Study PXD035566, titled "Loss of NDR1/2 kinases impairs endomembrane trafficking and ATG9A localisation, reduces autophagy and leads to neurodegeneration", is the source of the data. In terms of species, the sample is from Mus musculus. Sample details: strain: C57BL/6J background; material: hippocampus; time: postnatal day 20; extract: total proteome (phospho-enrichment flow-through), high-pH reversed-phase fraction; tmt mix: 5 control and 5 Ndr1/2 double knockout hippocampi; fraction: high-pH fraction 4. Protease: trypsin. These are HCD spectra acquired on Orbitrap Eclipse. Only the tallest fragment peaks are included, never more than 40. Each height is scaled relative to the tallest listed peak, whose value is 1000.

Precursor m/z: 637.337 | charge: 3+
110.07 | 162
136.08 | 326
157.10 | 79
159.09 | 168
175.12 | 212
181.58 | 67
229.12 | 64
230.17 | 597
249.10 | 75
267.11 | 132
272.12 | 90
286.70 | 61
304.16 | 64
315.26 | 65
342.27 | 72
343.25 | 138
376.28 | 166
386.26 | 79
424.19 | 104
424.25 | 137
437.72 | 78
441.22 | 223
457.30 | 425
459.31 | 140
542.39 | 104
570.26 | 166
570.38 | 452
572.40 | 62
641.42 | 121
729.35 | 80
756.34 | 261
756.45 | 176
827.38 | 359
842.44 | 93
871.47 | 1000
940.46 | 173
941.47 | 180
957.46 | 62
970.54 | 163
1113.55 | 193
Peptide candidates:
1. (tmt)-INLADDVLAWEHER | high
Modifications: a TMT 6/10/11-plex tag on the N-terminus
Formula: C82[13C]4H133N22[15N]O26
Calculated mass: 1908.9897 Da
Explained intensity: 75%
Bond coverage: 13 of 13
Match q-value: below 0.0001
Protein match: BOS complex subunit NCLN (Ncln, Q8VCM8)
Taxon: Mus musculus
Neutral mass: 1908.989 Da
Residues whose order the peaks leave open: none
Peak annotations: 175.12 = y(1); 304.16 = y(2); 441.22 = y(3); 570.26 = y(4); 756.34 = y(5); 827.38 = y(6); 940.46 = y(7); 343.25 = b(1); 457.30 = b(2); 570.38 = b(3); 641.42 = b(4); 756.45 = b(5); 871.47 = b(6); 970.54 = b(7); 424.19 = y(3)-NH3; 315.26 = a(1); 542.39 = a(3); 249.10 = internal EH-H2O; 267.11 = internal EH; 110.07 = immonium H; 159.09 = immonium W; 230.17 = intact tag; 941.47 = y(7) iso1